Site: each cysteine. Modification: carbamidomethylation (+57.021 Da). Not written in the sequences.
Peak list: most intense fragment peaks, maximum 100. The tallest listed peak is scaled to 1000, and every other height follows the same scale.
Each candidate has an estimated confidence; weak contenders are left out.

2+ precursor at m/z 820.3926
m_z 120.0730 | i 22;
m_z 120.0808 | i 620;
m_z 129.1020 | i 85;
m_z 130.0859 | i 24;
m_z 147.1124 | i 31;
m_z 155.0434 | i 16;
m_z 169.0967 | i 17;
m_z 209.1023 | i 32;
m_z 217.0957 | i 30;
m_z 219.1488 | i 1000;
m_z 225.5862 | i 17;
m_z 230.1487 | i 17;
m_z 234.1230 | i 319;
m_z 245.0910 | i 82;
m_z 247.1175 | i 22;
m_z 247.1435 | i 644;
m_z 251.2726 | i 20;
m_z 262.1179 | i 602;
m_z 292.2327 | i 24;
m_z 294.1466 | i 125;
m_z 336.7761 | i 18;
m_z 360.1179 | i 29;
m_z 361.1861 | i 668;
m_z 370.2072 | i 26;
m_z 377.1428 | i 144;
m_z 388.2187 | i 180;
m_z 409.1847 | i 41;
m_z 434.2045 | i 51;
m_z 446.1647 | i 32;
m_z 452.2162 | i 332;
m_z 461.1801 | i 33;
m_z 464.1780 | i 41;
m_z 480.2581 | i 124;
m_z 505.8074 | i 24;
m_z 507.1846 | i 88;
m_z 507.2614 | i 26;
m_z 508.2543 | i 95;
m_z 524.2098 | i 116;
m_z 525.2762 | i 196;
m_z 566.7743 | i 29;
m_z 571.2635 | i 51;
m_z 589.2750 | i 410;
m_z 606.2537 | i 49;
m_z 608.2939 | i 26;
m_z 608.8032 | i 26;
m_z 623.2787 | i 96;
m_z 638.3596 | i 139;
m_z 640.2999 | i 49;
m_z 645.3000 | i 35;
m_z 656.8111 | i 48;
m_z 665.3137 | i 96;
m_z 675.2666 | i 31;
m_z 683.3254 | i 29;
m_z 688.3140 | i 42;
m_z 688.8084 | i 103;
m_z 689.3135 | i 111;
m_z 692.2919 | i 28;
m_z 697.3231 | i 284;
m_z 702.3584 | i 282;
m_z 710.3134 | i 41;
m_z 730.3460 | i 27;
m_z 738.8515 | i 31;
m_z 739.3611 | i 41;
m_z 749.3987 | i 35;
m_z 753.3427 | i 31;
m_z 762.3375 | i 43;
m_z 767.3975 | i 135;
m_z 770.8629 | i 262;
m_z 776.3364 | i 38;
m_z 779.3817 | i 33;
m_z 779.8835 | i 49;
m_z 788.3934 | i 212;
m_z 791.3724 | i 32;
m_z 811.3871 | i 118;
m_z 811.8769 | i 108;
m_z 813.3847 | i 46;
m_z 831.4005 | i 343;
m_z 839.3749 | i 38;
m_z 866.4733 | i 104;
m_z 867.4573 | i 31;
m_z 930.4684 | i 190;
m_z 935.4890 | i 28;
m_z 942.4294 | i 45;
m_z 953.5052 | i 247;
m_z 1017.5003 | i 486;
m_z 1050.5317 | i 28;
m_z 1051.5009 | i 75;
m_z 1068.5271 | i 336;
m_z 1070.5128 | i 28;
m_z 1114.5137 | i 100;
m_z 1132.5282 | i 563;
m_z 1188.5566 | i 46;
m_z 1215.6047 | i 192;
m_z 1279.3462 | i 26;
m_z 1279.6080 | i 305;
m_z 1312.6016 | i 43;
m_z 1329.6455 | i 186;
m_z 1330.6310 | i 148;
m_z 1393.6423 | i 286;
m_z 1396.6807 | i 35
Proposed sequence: VFNFDSVELHGTM(+15.99)K
Estimated confidence: very high, 99%
Formula: C73H110N18O23S; Cleavages seen: 12 of 13; Source protein: WD repeat-containing protein 20 (WDR20, Q8TBZ3); Precursor neutral mass: 1638.771 Da
Peak labels: y1 = 147.1124, y2 = 294.1466, y4 = 452.2162, y5 = 589.2750, y6 = 702.3584, y7 = 831.4005, y8 = 930.4684, y9 = 1017.5003, y10 = 1132.5282, y11^2 = 640.2999, y12 = 1393.6423, y12^2 = 697.3231, y13^2 = 770.8629, b2 = 247.1435, b3 = 361.1861, b4 = 508.2543, b5 = 623.2787, b6 = 710.3134, b9 = 1051.5009, b10 = 1188.5566, y1-18 = 129.1020, y1-17 = 130.0859, y2-64 = 230.1487, y4-64 = 388.2187, y4-18 = 434.2045, y5-64 = 525.2762, y5-18 = 571.2635, y6-64 = 638.3596, y7-64 = 767.3975, y7-18 = 813.3847, y8-64 = 866.4733, y9-64 = 953.5052, y10-64 = 1068.5271, y10-18 = 1114.5137, y11-64 = 1215.6047, y12-64 = 1329.6455, y12-18^2 = 688.3140, y12-17^2 = 688.8084, y13-17^2 = 762.3375, b5-17 = 606.2537, b7-18 = 791.3724, b12-17^2 = 665.3137, a2 = 219.1488, a4 = 480.2581, p-64^2 = 788.3934, p-18^2 = 811.3871, p-17^2 = 811.8769, internal FN-28 = 234.1230, internal FN = 262.1179, internal NFD = 377.1428, internal FNF = 409.1847, internal NFDS = 464.1780, internal FNFD = 524.2098, imm(F) = 120.0808, y12-17^2 M+1 = 689.3135

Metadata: Derived from Homo sapiens. Peptides were generated by digestion with trypsin. Fragmentation technique: HCD.